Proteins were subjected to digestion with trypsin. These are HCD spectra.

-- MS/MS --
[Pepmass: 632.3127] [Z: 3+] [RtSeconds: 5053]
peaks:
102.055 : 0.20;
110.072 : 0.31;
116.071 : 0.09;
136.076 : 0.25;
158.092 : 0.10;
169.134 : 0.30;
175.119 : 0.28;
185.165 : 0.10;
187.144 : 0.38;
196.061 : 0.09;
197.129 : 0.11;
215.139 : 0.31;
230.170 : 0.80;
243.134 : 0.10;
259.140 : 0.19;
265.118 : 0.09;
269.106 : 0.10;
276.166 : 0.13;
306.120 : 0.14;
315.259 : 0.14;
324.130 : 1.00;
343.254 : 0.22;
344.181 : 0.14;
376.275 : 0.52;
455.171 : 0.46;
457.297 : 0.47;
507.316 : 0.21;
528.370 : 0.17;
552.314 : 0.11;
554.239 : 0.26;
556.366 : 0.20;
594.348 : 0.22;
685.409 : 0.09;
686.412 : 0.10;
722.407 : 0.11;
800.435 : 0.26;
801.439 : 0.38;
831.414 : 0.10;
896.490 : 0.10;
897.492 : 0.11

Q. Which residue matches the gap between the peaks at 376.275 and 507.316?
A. The step is 131.041; methionine (M) has residue mass 131.040 and matches it.

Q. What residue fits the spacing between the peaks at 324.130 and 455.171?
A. The observed gap, 131.041, agrees with the residue mass of methionine (M), 131.040.

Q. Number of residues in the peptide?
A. A total of 14 residues.

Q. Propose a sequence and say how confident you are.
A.
1. DAHMVYDELVQSMK[+229.1629] 99%

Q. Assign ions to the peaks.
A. 376.275 y1 +K[+229.1629], 507.316 y2 +M, 594.348 y3 +S, 722.407 y4 +Q, 324.130 b3 +DAH, 455.171 b4 +M, 554.239 b5 +V, 306.120 b3-H2O, 102.055 Imm-E, 110.072 Imm-H, 136.076 Imm-Y, 230.170 tag ion

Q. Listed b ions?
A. b3, b4 and b5.

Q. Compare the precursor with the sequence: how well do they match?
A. Compared with the calculated m/z (632.3129), the error amounts to -0.3 ppm.